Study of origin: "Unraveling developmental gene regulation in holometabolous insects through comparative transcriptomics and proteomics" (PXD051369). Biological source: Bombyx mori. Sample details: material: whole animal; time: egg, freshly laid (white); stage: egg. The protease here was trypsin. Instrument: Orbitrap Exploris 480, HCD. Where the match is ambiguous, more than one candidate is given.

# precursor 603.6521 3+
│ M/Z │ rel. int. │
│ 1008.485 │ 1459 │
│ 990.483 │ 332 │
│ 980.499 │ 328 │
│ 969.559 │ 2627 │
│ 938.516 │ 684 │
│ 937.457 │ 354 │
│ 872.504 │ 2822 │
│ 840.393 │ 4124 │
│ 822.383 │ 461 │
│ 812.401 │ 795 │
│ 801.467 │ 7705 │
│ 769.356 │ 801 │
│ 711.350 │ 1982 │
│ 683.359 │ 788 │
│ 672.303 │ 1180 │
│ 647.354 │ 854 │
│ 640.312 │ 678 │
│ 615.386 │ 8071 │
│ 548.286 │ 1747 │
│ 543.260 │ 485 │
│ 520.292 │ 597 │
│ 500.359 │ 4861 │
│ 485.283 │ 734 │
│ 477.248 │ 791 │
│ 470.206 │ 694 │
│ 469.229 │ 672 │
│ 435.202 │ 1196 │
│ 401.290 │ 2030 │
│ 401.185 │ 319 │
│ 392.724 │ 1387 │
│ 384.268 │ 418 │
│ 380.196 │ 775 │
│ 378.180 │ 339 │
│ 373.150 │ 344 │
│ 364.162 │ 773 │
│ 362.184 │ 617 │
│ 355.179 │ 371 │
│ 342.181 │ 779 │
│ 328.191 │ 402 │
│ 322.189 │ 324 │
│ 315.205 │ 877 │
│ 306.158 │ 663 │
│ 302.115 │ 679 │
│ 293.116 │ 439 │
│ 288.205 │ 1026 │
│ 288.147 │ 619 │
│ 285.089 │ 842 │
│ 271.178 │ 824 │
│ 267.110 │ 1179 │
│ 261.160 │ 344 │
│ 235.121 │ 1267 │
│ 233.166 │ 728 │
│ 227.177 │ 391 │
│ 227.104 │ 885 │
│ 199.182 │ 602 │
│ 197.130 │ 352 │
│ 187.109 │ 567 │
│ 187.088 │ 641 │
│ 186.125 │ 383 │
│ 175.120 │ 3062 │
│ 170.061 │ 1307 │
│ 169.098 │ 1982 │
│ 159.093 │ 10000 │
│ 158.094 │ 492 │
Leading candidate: APHELYEPAWDVLLR
Reliability: secure
PTMs: none; Calculated mass: 1807.9257 Da; Error: +4.8 ppm; Bonds covered: 13 of 14; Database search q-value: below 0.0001; Precursor neutral mass: 1807.934 Da; Residues whose order the peaks leave open: A1-P2
What each peak is: 175.120 is y1; 288.205 is y2; 401.290 is y3; 500.359 is y4; 615.386 is y5; 801.467 is y6; 872.504 is y7; 969.559 is y8; 485.283 is y8(2+); 169.098 is b2; 306.158 is b3; 435.202 is b4; 548.286 is b5; 711.350 is b6; 840.393 is b7; 469.229 is b8(2+); 1008.485 is b9; 158.094 is y1-NH3; 271.178 is y2-NH3; 392.724 is y6-NH3(2+); 288.147 is b3-H2O; 822.383 is b7-H2O; 990.483 is b9-H2O; 520.292 is a5; 683.359 is a6; 812.401 is a7; 199.182 is int(LL-CO); 227.104 is int(EP); 227.177 is int(LL); 235.121 is int(PH); 267.110 is int(HE); 293.116 is int(YE); 302.115 is int(WD); 328.191 is int(DVL); 355.179 is int(PAW); 362.184 is int(HEL-H2O); 364.162 is int(PHE); 373.150 is int(AWD); 380.196 is int(HEL); 401.185 is int(WDV); 470.206 is int(PAWD); 477.248 is int(PHEL); 543.260 is int(HELY); 640.312 is int(PHELY); 769.356 is int(PHELYE); 159.093 is imm W